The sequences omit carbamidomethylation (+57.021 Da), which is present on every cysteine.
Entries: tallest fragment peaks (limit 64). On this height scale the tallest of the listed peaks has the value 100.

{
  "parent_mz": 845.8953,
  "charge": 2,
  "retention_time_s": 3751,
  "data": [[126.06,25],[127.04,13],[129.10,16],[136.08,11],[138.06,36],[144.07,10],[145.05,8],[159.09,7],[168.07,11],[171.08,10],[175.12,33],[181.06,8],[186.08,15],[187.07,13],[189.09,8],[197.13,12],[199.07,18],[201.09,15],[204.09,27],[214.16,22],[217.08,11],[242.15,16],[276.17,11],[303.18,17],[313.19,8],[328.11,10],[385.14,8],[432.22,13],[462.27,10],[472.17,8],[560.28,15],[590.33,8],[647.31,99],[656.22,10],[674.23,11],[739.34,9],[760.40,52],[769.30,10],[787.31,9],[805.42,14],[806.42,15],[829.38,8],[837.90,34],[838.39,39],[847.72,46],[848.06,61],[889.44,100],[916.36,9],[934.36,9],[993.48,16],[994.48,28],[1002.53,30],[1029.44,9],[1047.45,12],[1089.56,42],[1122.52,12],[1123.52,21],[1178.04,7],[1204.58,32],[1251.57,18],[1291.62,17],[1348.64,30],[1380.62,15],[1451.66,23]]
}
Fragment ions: y1 +R 175.12, y2 +T 276.17, y4 +SV 462.27, y5 +Q 590.33, y7 +SQ 805.42, a2 197.13
Sequences that fit:
1. (-17.03)-QLAEQEGM(+15.99)SQQSVTR 90%
Mods: cyclisation to pyroglutamate on the N-terminus and oxidation on M8
Calculated monoisotopic mass: 1689.7628 Da
Mass error: +7.8 ppm
Bonds covered: 5 of 14
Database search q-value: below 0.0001
Measured neutral mass: 1689.776 Da

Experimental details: The sample was prepared from Bombyx mori. Sample conditions: extract: HILIC glycopeptide enrichment, trypsin in-solution digest. Cleaved with trypsin. Instrument used: Q Exactive HF. Fragmentation used: HCD.